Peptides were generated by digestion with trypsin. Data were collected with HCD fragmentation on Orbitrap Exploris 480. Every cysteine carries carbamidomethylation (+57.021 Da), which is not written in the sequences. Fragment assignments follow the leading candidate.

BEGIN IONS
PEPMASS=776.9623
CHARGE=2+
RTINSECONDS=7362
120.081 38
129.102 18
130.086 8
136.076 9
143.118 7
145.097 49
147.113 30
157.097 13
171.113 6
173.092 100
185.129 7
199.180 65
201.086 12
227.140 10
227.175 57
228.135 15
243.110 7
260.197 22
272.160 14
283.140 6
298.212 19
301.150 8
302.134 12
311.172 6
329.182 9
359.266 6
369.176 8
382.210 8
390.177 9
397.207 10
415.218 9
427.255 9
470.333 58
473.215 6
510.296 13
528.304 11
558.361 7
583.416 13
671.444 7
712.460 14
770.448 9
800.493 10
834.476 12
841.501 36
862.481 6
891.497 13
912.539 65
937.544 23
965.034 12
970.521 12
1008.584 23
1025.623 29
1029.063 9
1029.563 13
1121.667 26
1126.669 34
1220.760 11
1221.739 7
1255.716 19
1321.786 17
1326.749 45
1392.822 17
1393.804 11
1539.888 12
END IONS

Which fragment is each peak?
199.180 = a2, 912.539 = y8, 470.333 = y4, 227.175 = b2, 1326.749 = y12, 841.501 = y7, 1126.669 = y10, 147.113 = y1, 1025.623 = y9, 260.197 = y2, 1255.716 = y11, 298.212 = b3, 129.102 = y1-H2O, 712.460 = y6, 583.416 = y5, 510.296 = b5-H2O, 201.086 = internal AE, 302.134 = internal AET, 528.304 = b5, 415.218 = internal LAET, 427.255 = b4, 130.086 = y1-NH3, 185.129 = internal LA

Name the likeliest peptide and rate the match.
LLAETLAEELPLLK, probability 99%
Further peaks fit a co-eluting peptide: TAVGAFNGAFATVLAHELGAAVIK/3 at m/z 776.76, with 173.092 = b2, 272.160 = b3, 329.182 = b4, 359.266 = y3, 558.361 = y6, 671.444 = y7, 937.544 = y9, 1008.584 = y10, 1121.667 = y11, 1321.786 = y13, 1392.822 = y14, 1539.888 = y15